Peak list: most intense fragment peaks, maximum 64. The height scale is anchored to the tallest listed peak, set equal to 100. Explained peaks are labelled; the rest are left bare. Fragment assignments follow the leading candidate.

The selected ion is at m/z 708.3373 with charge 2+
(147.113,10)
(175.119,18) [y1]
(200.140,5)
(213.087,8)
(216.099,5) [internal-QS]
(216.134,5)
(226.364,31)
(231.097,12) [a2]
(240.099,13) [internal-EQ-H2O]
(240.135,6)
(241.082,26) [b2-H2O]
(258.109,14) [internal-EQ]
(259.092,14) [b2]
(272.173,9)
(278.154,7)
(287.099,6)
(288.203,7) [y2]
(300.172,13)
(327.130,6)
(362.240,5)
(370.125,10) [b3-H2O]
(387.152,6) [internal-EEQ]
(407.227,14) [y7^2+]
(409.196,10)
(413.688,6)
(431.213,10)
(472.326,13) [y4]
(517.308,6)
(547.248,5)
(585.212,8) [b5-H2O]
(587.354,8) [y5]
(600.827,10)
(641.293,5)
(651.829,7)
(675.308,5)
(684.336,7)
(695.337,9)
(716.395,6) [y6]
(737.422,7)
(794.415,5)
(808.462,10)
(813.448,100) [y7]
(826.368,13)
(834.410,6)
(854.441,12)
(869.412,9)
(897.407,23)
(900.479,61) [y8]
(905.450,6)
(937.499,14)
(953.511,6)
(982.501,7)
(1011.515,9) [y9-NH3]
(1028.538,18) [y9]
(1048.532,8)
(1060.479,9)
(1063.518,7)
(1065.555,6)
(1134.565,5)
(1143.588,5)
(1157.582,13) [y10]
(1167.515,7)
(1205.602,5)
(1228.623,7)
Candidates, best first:
#1 EEEQSPEDALLR (secure, 99%)
Modified residues: none
Chemical formula: C58H94N16O25
Precursor error: +1.7 ppm
Share of listed intensity explained: 50%
Backbone bonds with an ion: 9 of 11
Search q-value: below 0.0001
Taxon: Homo sapiens
Precursor neutral mass: 1414.660 Da
Order not fixed by the main ion series: A9-L10

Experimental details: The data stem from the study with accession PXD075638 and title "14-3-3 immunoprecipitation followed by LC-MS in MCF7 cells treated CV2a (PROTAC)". Source organism: Homo sapiens. The sample: strain: MCF7; material: cells; extract: pan-14-3-3 immunoprecipitation. Peptides were generated by digestion with trypsin. The mass spectrometer used was Orbitrap Exploris 480, with HCD as the fragmentation method.